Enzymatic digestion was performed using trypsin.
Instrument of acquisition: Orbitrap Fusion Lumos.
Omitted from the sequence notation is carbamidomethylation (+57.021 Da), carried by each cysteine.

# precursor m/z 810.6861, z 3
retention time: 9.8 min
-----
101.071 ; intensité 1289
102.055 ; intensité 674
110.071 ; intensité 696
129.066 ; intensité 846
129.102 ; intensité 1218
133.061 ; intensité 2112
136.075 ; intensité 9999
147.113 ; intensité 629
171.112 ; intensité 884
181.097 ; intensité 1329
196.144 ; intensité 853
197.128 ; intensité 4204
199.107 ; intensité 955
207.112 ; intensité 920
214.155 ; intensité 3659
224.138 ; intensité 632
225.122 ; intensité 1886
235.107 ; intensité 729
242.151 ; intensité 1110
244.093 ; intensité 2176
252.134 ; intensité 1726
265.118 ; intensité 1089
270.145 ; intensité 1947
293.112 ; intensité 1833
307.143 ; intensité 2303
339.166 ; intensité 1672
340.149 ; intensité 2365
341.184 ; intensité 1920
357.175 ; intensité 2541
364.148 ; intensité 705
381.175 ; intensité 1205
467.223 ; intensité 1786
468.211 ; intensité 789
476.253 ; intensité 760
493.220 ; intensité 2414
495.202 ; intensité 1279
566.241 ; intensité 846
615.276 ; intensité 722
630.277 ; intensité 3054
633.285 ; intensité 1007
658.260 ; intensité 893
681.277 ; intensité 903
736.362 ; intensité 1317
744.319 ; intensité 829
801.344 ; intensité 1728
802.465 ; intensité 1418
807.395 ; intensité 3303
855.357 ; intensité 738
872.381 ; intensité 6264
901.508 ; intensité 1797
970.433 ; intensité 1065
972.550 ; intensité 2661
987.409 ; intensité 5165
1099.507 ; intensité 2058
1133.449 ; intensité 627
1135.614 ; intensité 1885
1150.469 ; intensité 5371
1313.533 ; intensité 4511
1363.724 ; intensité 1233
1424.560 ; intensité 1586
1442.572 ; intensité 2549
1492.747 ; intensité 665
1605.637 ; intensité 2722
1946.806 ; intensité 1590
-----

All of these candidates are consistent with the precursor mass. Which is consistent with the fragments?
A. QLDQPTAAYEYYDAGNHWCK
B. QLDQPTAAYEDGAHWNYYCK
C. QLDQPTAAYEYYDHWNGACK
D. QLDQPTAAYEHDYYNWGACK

Result: A, QLDQPTAAYEYYDAGNHWCK. Matching the b and y ions to the spectrum gives 14 for A, 7 for B, 10 for C and 7 for D.

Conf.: firm, 99%
Labelled peaks: 101.071 (a1); 102.055 (imm. E); 110.071 (imm. H); 129.066 (int AG); 129.102 (y1-H2O); 136.075 (imm. Y); 147.113 (y1); 171.112 (int PT-CO); 181.097 (int PT-H2O); 199.107 (int PT); 207.112 (int AY-CO); 214.155 (a2); 224.138 (b2-H2O); 225.122 (b2-NH3); 235.107 (int AY); 242.151 (b2); 244.093 (int DQ); 252.134 (int PTA-H2O); 265.118 (int YE-CO); 270.145 (int PTA); 293.112 (int YE); 307.143 (y2); 339.166 (b3-H2O); 340.149 (b3-NH3); 357.175 (b3); 364.148 (y5-NH3++); 467.223 (b4-H2O); 468.211 (b4-NH3); 493.220 (y3); 630.277 (y4); 633.285 (int PTAAYE); 736.362 (b7-H2O); 744.319 (y5); 801.344 (y6); 807.395 (b8-H2O); 855.357 (y7-NH3); 872.381 (y7); 987.409 (y8); 1099.507 (b10-H2O); 1133.449 (y9-NH3); 1150.469 (y9); 1313.533 (y10); 1424.560 (y11-H2O); 1442.572 (y11); 1605.637 (y12)